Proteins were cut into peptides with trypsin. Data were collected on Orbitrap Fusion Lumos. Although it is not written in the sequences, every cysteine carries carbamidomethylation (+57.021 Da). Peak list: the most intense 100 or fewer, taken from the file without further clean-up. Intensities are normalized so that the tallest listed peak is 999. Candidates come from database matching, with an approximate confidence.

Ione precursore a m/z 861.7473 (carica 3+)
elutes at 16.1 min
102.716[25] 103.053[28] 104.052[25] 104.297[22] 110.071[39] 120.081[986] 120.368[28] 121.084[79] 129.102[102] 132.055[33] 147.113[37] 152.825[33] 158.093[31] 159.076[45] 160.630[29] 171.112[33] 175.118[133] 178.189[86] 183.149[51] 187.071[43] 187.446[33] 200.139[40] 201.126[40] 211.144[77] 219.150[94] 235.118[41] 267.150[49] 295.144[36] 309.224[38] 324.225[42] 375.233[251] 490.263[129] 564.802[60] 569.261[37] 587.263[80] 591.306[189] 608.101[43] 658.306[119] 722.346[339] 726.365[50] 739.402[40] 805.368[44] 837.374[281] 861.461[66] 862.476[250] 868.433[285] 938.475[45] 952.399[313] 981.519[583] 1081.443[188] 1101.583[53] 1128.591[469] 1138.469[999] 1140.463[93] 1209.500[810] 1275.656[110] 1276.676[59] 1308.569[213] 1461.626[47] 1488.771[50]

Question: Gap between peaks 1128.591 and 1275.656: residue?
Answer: gap=147.065; residue=phenylalanine (F); residue mass=147.068

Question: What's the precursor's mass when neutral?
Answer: The expression (m/z − 1.00728) × 3 evaluates to 2582.220 Da.

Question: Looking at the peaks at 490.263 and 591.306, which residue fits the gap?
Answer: Observed 101.043, residue mass 101.048, matched to threonine (T).

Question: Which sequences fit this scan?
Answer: {"AKEEEAPLLFFVAGEDDMTDSLR": "very high, 99%"}

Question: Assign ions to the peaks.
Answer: 104.052 immonium M, 120.081 immonium F, 121.084 immonium F 13C, 158.093 y1-NH3, 159.076 int GE-CO, 171.112 int VA, 175.118 y1, 183.149 int PL-CO, 187.071 int GE, 200.139 b2, 211.144 int PL, 267.150 int FF-CO, 295.144 int FF, 324.225 int PLL, 375.233 y3, 490.263 y4, 564.802 b10 2+, 569.261 b5-H2O, 587.263 b5, 591.306 y5, 658.306 b6, 722.346 y6, 837.374 y7, 868.433 b8, 952.399 y8, 981.519 b9, 1081.443 y9, 1128.591 b10, 1138.469 y10, 1209.500 y11, 1275.656 b11, 1308.569 y12